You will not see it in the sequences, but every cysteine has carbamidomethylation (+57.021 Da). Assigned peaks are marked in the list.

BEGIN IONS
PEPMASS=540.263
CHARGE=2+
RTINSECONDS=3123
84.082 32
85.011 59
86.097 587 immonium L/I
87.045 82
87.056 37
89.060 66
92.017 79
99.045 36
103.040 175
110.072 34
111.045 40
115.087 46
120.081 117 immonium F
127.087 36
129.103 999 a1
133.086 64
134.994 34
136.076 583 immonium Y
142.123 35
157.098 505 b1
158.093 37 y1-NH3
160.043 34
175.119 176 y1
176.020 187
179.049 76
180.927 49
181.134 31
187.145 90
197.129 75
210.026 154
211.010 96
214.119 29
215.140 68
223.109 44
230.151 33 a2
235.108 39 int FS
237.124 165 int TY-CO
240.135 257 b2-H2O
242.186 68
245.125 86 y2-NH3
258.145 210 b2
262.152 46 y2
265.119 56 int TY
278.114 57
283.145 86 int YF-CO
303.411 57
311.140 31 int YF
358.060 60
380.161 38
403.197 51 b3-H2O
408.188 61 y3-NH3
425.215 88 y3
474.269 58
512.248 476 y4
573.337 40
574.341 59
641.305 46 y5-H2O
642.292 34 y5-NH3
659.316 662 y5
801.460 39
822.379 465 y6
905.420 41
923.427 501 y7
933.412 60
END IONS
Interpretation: [Carbamyl]-ITYFSYSR [high]
Modified residues: carbamylation on the N-terminus
Molecular formula: C50H70N12O15
Monoisotopic mass: 1078.5084 Da
Bond coverage: 7 of 7
Protein: Lipoprotein (NITINOP_2911, A0A0S4KZL2)

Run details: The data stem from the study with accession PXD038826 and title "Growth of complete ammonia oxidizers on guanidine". The sample material stems from Candidatus Nitrospira inopinata. The digest was prepared with trypsin. Instrument: Q Exactive HF; fragmentation: HCD.